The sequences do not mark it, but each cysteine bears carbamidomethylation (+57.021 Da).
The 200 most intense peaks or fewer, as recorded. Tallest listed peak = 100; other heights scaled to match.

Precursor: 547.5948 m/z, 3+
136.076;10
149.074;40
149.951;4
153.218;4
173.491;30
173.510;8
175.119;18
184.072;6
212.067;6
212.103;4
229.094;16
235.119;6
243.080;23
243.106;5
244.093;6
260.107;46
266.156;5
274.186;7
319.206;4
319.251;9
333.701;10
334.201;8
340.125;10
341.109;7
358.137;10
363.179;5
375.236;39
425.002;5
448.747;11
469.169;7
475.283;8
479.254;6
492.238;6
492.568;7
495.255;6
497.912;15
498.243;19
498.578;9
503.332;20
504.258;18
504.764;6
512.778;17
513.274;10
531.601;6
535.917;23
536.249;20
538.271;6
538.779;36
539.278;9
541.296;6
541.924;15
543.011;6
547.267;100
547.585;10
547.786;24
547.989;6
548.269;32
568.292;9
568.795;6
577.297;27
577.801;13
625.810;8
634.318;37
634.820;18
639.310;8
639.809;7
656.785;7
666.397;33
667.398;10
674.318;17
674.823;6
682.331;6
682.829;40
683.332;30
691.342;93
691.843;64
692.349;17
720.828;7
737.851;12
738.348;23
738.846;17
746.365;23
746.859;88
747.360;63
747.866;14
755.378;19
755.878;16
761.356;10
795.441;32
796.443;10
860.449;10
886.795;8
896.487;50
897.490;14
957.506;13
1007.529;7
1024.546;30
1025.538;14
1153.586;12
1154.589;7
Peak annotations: 136.076 is imm(Y); 175.119 is y_1; 229.094 is int. NN; 243.080 is b_2-NH3; 244.093 is int. NE; 260.107 is b_2; 274.186 is y_2; 333.701 is y_5++; 334.201 is y_5++ iso1; 340.125 is int. NNE-H2O; 358.137 is int. NNE; 375.236 is y_3; 448.747 is y_7++; 503.332 is y_4; 504.258 is y_8-NH3++; 504.764 is y_8-NH3++ iso1; 512.778 is y_8++; 541.924 is parent-NH3+++; 568.292 is y_9-H2O++; 568.795 is y_9-H2O++ iso1; 577.297 is y_9++; 577.801 is y_9++ iso1; 625.810 is y_10-NH3++; 634.318 is y_10++; 634.820 is y_10++ iso1; 666.397 is y_5; 667.398 is y_5 iso1; 682.331 is y_11-H2O++; 682.829 is y_11-NH3++; 683.332 is y_11-NH3++ iso1; 691.342 is y_11++; 691.843 is y_11++ iso1; 692.349 is y_11++ iso2; 746.365 is y_12-H2O++; 746.859 is y_12-NH3++; 747.360 is y_12-NH3++ iso1; 747.866 is y_12-NH3++ iso2; 755.378 is y_12++; 755.878 is y_12++ iso1; 795.441 is y_6; 796.443 is y_6 iso1; 896.487 is y_7; 897.490 is y_7 iso1; 1024.546 is y_8; 1153.586 is y_9; 1154.589 is y_9 iso1
Ranked matches: {"MQNNEQTEYKTVR": 0.99}
Mods: none | Chemical formula: C67H109N21O25S | Precursor error: +0.1 ppm | Explained intensity: 61% | Bonds covered: 12 of 12 | Neutral mass: 1639.763 Da | Order not fixed by the main ion series: none

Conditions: The digesting enzyme was trypsin. Fragmentation = HCD.